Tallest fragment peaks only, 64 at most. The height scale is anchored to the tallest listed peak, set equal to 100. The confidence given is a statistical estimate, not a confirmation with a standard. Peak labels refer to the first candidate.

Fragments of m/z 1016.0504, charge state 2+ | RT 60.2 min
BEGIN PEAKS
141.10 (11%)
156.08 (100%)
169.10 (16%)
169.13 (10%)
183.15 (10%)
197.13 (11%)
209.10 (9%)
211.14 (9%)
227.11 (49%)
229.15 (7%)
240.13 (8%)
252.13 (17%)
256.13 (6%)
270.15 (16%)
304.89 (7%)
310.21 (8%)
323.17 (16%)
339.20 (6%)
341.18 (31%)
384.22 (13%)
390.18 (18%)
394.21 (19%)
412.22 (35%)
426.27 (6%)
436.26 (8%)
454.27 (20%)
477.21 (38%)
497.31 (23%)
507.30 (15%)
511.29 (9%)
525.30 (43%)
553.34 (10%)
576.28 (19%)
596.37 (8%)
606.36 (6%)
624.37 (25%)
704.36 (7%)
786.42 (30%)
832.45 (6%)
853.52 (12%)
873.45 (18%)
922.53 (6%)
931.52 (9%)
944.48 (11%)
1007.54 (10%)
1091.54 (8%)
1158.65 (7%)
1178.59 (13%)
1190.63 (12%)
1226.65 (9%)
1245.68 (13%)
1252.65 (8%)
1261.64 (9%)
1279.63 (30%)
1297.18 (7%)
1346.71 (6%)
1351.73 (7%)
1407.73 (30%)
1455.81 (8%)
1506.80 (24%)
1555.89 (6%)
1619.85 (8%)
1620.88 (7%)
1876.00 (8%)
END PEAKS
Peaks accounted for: a2 141.10; y1 156.08; b2 169.10; int PI-CO 183.15; y2-H2O 209.10; int PI 211.14; y2 227.11; b3 240.13; int PAT-H2O 252.13; int ASP 256.13; int PAT 270.15; int PIV 310.21; b4-H2O 323.17; b4 341.18; a5 384.22; y3 390.18; b5-H2O 394.21; b5 412.22; int PATAI 454.27; y4 477.21; a6 497.31; b6-H2O 507.30; b6 525.30; int PATAIV 553.34; y5 576.28; a7 596.37; b7-H2O 606.36; b7 624.37; y13^2 704.36; y7 786.42; y8 873.45; b10-H2O 922.53; y9 944.48; precursor-NH3^2 1007.54; b12 1158.65; y11 1178.59; b13 1245.68; y12 1279.63; y13 1407.73; b15 1455.81; y14 1506.80
Top candidate: APATAIVKTSFASPIVSYAH
Probability: 99%
Modifications: none
Elemental formula: C94H147N23O27
Monoisotopic mass: 2030.0837 Da
Precursor error: +1.3 ppm
Matched intensity: 82%
Backbone bonds with an ion: 16 of 19
Precursor neutral mass: 2030.086 Da
Residues whose order the peaks leave open: A1-P2, S10-F11, P14-I15

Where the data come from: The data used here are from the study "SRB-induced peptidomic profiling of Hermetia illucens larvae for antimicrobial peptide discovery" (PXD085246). Sample source (organism): Hermetia illucens. Experimental condition: material: whole larvae; time: fifth-instar larvae, 24 h after challenge; treatment: untreated control; extract: 8 M urea lysate, ultrafiltration filtrate (peptides). Enzyme: none (no digestion step). Measured on Q Exactive HF-X (HCD).